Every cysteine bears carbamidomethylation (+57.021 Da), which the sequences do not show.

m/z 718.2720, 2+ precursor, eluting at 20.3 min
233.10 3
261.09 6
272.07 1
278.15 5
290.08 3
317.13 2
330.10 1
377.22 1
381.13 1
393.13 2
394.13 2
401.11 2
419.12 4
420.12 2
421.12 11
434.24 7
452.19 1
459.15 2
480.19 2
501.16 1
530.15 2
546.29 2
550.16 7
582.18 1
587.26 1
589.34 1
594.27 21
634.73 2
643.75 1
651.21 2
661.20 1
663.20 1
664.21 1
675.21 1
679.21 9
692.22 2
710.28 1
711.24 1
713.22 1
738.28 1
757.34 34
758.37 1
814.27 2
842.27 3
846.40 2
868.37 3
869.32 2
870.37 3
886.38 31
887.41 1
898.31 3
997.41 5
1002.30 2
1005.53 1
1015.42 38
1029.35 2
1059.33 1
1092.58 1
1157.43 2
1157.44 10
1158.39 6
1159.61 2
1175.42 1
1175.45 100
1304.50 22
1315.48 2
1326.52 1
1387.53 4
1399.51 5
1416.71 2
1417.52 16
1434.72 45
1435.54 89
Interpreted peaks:
- y(2) +MK, 278.15
- y(3) +V, 377.22
- y(4) +G, 434.24
- y(5) +C, 594.27
- y(6) +Y, 757.34
- y(7) +E, 886.38
- y(8) +E, 1015.42
- y(9) +C, 1175.45
- y(10) +E, 1304.50
- b(2) +ME, 261.09
- b(3) +C, 421.12
- b(4) +E, 550.16
- b(5) +E, 679.21
- b(6) +Y, 842.27
- b(7) +C, 1002.30
- b(8) +G, 1059.33
- b(9) +V, 1158.39
- y(7)-H2O, 868.37
- y(8)-H2O, 997.41
- y(9)-H2O, 1157.44
- y(10)-H2O^2, 643.75
- b(5)-H2O, 661.20
- a(2), 233.10
- a(3), 393.13
- a(5), 651.21
- a(6), 814.27
- precursor, 1435.54
- int(EC-H2O), 272.07
- int(EC), 290.08
- int(CGV), 317.13
- int(ECE-H2O), 401.11
- int(ECE), 419.12
- int(YCGV), 480.19
- int(CEEY), 582.18
Peptide call: MECEEYCGVMK
Chance of being right: 99%
Next best: none
Precursor error: +0.5 ppm; Share of listed intensity explained: 77%; Bond coverage: 9 of 10; Precursor neutral mass: 1434.529 Da

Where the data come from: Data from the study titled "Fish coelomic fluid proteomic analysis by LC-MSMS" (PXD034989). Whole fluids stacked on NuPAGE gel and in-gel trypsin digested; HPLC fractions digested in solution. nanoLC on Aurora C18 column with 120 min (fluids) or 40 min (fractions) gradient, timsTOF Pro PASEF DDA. Recorded for this sample: organism: Oncorhynchus mykiss. The peptides result from digestion with trypsin. Measured on timsTOF Pro.